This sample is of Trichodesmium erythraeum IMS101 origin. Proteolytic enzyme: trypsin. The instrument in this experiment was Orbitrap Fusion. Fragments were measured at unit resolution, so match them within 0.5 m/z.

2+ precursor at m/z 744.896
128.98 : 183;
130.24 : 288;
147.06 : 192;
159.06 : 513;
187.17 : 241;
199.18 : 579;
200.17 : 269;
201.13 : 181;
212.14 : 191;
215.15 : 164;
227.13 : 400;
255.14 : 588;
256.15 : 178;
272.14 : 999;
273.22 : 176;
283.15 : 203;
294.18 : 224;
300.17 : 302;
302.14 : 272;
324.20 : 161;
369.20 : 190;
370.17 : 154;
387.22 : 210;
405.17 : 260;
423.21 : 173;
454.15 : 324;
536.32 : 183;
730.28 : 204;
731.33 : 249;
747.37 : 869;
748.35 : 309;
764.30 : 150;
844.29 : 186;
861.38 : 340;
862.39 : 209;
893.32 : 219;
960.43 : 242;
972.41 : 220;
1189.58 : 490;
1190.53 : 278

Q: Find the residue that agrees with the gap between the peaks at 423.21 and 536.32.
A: They sit 113.11 apart, and that matches leucine or isoleucine (L/I) (residue mass 113.08).

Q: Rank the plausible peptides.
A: WLSLQNPNLEFK
Reliability: 99%

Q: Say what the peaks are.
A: 147.06 (y(1)); 272.14 (a(2)); 283.15 (b(2)-17); 294.18 (y(2)); 300.17 (b(2)); 369.20 (b(3)-18); 387.22 (b(3)); 405.17 (y(3)-18); 423.21 (y(3)); 536.32 (y(4)); 730.28 (y(6)-17); 747.37 (y(6)); 748.35 (y(6) 13C); 861.38 (y(7)); 862.39 (y(7) 13C); 972.41 (y(8)-17); 1189.58 (y(10)); 1190.53 (y(10) 13C)